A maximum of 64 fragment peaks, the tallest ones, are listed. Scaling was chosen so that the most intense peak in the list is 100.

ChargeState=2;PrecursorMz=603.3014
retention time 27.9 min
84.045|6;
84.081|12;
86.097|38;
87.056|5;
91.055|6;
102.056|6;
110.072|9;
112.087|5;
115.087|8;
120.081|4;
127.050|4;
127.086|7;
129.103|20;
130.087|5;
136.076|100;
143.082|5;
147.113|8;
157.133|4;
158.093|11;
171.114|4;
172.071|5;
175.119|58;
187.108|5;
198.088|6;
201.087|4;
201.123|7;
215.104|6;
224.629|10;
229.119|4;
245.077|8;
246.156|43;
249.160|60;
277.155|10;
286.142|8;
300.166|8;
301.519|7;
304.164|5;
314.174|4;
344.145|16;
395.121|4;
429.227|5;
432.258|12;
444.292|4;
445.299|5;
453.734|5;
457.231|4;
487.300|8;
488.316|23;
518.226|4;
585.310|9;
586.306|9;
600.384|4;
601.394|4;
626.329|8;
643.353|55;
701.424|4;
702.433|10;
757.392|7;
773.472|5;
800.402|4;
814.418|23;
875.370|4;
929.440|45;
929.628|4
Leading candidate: YLDGNPNGSLR
Probability: 0.99
Modified residues: none
Formula: C51H80N16O18
Share of listed intensity explained: 57%
Backbone bonds with an ion: 6 of 10
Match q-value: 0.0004
Protein: Phosphoribosylformylglycinamidine synthase subunit PurQ (purQ, A0ABY6I7X8)
Taxon: Streptomyces peucetius
Observed mass: 1204.588 Da
Peak annotations:
- 175.12: y1
- 432.26: y4
- 643.35: y6
- 757.39: y7
- 814.42: y8
- 929.44: y9
- 277.16: b2
- 158.09: y1-NH3
- 626.33: y6-NH3
- 249.16: a2
- 172.07: int GN
- 201.12: int SL
- 229.12: int LD
- 286.14: int LDG
- 86.10: imm. L/I
- 87.06: imm. N
- 112.09: imm. R-NH3
- 136.08: imm. Y

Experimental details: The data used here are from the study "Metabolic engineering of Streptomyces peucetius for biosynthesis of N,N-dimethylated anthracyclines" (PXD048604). The sample was obtained from Streptomyces peucetius subsp. caesius. The peptides come from proteins digested with trypsin. Fragmentation by HCD; spectra measured on Q Exactive HF.